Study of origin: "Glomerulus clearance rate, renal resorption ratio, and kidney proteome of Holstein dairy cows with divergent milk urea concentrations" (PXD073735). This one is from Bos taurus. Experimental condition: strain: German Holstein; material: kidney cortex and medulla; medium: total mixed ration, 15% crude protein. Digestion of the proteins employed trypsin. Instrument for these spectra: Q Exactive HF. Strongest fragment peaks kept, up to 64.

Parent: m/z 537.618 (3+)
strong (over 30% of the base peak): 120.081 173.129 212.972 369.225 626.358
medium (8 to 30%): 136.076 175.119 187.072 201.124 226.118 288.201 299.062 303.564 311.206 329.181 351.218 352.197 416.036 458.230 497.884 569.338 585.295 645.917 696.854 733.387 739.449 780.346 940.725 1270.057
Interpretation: SIQEDLGELGSLPPR [very high]
PTMs: none
Formula: C69H115N19O25
Monoisotopic mass: 1609.8312 Da
Backbone bonds with an ion: 8 of 14
Organism: Bos taurus
Neutral mass: 1609.832 Da
Residues the ladder does not order: S1-I2, D5-E8, S11-L12
Peak labels: 173.129: a2, 175.119: y1, 187.072: internal GE, 201.124: b2, 329.181: b3, 352.197: y3-NH3, 369.225: y3, 458.230: b4, 569.338: y5, 626.358: y6, 696.854: y13-H2O++, 739.449: y7